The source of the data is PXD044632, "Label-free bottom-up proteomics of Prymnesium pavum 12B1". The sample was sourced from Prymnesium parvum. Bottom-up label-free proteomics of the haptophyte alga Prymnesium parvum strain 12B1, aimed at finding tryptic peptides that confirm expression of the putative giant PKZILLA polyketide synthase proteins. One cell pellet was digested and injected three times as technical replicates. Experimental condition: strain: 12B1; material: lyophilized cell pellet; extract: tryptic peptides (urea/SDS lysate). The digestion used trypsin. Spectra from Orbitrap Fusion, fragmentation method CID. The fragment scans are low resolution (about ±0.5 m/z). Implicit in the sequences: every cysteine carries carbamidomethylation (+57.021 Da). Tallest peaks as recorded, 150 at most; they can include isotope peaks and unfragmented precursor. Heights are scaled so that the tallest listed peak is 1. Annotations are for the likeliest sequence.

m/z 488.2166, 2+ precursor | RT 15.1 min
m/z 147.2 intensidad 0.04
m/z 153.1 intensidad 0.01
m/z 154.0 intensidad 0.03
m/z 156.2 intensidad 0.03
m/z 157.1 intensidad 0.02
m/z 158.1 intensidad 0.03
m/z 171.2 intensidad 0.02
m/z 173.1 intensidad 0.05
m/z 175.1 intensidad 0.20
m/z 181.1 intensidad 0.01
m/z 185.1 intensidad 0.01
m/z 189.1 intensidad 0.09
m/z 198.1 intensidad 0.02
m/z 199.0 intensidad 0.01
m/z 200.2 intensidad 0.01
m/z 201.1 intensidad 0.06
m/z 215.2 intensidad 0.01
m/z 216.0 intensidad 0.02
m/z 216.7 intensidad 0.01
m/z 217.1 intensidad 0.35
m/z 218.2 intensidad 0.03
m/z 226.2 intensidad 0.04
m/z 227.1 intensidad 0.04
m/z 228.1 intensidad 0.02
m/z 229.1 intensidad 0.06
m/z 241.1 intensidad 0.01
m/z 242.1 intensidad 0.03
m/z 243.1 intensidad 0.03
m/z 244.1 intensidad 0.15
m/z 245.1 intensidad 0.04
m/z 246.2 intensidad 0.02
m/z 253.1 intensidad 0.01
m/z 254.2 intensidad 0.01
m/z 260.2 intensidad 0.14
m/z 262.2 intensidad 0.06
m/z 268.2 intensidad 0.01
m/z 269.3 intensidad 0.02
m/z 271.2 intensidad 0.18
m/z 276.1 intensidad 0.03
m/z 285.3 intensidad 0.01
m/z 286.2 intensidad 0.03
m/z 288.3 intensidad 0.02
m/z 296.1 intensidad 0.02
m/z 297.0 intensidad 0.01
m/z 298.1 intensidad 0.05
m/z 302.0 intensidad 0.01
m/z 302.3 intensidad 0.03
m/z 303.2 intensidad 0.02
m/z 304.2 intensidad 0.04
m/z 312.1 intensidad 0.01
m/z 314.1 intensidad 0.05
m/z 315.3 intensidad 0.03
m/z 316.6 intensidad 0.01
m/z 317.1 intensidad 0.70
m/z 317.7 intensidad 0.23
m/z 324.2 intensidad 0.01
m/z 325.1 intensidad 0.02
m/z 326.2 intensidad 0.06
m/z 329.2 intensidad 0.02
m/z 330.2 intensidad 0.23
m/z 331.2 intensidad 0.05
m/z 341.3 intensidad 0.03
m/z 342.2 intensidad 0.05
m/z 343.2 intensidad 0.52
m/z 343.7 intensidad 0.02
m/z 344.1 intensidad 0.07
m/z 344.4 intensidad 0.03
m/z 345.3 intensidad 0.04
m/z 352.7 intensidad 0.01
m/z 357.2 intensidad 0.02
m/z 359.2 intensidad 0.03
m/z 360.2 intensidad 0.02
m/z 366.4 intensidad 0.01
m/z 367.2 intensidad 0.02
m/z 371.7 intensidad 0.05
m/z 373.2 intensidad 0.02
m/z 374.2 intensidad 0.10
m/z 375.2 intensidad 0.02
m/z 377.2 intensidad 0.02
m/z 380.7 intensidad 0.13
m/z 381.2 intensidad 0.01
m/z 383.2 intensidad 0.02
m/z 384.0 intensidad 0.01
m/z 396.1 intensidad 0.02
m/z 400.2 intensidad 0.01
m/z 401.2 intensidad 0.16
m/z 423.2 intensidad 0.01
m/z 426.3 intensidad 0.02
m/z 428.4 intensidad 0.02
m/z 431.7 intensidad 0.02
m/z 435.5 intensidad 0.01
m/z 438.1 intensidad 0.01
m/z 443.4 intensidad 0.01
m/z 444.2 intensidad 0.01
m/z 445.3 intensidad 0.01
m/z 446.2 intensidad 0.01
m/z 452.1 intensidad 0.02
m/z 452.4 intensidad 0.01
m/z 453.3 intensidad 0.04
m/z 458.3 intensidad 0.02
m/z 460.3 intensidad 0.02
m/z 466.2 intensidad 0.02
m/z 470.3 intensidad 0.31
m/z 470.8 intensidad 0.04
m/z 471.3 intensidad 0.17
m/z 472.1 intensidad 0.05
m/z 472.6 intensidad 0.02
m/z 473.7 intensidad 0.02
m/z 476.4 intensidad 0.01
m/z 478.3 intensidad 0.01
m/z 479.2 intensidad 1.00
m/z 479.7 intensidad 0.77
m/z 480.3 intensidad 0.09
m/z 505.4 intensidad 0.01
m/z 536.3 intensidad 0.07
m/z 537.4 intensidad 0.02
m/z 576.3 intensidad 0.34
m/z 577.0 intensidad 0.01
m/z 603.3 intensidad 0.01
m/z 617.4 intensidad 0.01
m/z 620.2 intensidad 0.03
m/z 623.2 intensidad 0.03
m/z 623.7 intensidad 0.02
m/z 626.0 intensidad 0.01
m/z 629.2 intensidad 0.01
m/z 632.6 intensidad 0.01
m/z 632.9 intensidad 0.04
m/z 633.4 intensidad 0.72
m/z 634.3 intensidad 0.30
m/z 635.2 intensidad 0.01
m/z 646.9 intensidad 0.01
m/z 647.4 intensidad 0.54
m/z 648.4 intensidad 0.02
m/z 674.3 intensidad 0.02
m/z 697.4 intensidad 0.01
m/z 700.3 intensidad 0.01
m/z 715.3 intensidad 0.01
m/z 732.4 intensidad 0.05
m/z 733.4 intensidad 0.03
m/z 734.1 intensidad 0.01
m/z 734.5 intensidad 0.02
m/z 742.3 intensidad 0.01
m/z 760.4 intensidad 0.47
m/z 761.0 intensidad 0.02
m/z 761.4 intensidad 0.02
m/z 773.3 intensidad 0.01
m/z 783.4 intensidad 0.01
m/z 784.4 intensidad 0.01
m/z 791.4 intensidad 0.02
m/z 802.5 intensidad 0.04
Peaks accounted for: 158.1 (y1-NH3) | 175.1 (y1) | 216.0 (a2) | 226.2 (b2-H2O) | 244.1 (b2) | 262.2 (y2) | 317.1 (y6++) | 326.2 (b3-NH3) | 343.2 (b3) | 633.4 (y6) | 634.3 (y6 iso1) | 732.4 (y7)
Matches:
- QDVPGGCSR, 99%
Modified residues: only the fixed ones; Molecular formula: C37H62N14O15S; Monoisotopic mass: 974.4240 Da; Precursor error: -5.5 ppm; Explained intensity: 26%; Bond coverage: 4 of 8; Precursor neutral mass: 974.419 Da; Order not shown by the fragments: Q1-D2, P4-C7